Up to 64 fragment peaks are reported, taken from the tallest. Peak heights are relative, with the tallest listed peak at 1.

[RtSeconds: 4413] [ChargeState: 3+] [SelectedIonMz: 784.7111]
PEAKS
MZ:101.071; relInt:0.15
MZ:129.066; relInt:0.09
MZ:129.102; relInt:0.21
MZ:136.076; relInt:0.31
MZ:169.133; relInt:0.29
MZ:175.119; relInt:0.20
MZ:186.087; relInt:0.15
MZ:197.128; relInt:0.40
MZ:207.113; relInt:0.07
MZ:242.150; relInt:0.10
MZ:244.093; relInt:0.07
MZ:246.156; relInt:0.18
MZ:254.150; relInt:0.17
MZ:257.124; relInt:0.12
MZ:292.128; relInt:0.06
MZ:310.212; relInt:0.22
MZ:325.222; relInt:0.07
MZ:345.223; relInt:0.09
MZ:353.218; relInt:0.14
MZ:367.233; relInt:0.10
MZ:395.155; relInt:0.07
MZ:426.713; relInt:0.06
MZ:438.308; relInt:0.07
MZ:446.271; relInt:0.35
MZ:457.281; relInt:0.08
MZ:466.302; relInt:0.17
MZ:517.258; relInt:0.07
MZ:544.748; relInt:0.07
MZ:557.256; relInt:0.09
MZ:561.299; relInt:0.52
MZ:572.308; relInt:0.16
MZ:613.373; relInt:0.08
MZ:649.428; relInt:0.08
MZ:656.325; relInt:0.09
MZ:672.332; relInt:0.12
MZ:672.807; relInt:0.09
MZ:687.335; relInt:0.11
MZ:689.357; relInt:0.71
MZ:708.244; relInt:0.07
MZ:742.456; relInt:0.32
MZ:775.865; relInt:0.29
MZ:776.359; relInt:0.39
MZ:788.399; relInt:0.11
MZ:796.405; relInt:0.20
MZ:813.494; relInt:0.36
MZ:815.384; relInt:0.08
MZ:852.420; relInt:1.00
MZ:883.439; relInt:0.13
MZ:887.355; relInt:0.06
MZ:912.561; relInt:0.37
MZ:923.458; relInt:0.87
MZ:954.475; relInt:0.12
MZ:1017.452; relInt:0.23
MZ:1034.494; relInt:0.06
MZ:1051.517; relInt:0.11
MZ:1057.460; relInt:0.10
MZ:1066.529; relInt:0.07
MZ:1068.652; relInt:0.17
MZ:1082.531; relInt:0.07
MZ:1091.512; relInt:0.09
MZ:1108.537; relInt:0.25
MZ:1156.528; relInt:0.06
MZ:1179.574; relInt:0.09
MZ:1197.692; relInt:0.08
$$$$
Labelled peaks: 175.119: y1 +R; 246.156: y2 +A; 345.223: y3 +V; 446.271: y4 +T; 561.299: y5 +D; 689.357: y6 +Q; 852.420: y7 +Y; 426.713: y7(2+); 923.458: y8 +A; 1051.517: y9 +Q; 1108.537: y10 +G; 1179.574: y11 +A; 254.150: b3 +GVP; 353.218: b4 +V; 466.302: b5 +I; 613.373: b6 +F; 672.332: y6-NH3; 1034.494: y9-NH3; 517.258: y9-H2O(2+); 1091.512: y10-NH3; 129.102: a2; 325.222: a4; 438.308: a5; 129.066: internal-AG; 169.133: internal-VP-CO; 186.087: internal-GQ; 197.128: internal-VP; 244.093: internal-DQ; 257.124: internal-AGQ; 292.128: internal-YQ; 310.212: internal-PVI; 457.281: internal-PVIF; 572.308: internal-PVIFD; 687.335: internal-PVIFDD; 101.071: immonium Q; 136.076: immonium Y
Proposed peptide: GVPVIFDDQSDAGQAYQDTVAR
Est. probability: 0.99
Modifications: none
Molecular formula: C101H154N28O37
Monoisotopic mass: 2351.1030 Da
Precursor error: +3.6 ppm
Intensity explained: 66%
Backbone bonds with an ion: 15 of 21
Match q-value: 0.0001
Protein's organism: Vibrio cholerae
Order not fixed by the main ion series: G1-P3, D7-D11

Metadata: This sample is of Vibrio cholerae O1 biovar El Tor str. N16961 origin. Conditions of this sample: material: cell lysate immunoprecipitate; genotype: wild type with empty vector control; treatment: anti-FLAG pull-down; medium: LB; time: mid-log phase. The sample was digested using trypsin. The measurements used Q Exactive Plus as the mass spectrometer and HCD for fragmentation.